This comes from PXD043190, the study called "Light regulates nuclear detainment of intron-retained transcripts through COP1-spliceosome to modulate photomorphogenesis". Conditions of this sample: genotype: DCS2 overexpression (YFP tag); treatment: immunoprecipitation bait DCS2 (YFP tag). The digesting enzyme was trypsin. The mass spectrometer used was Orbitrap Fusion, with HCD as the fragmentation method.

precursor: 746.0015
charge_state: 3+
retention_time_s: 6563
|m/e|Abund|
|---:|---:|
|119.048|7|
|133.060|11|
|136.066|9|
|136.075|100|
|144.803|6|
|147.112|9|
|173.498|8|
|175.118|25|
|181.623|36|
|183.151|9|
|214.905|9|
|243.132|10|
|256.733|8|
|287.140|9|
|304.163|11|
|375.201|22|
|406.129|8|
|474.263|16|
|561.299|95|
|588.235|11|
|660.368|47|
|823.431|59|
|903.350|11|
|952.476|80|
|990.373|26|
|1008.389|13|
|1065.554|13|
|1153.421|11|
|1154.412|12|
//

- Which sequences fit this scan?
  ESIM[Oxidation]EEADSYIEYVSVAER
ID confidence: 99%

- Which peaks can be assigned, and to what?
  {"136.075": "imm. Y", "175.118": "y1", "243.132": "internal-IE", "287.140": "y2-NH3", "304.163": "y2", "375.201": "y3", "406.129": "internal-M[Oxidation]EE", "474.263": "y4", "561.299": "y5", "588.235": "b5-H2O", "660.368": "y6", "823.431": "y7", "903.350": "b8-H2O", "952.476": "y8", "990.373": "b9-H2O", "1008.389": "b9", "1065.554": "y9", "1153.421": "b10-H2O"}

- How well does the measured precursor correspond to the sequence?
  With a calculated m/z of 746.0036, the error comes to -2.8 ppm.

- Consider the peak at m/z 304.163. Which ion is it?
  m/z 304.163 is identified as y2, representing the last 2 residues (ER), charge 1+.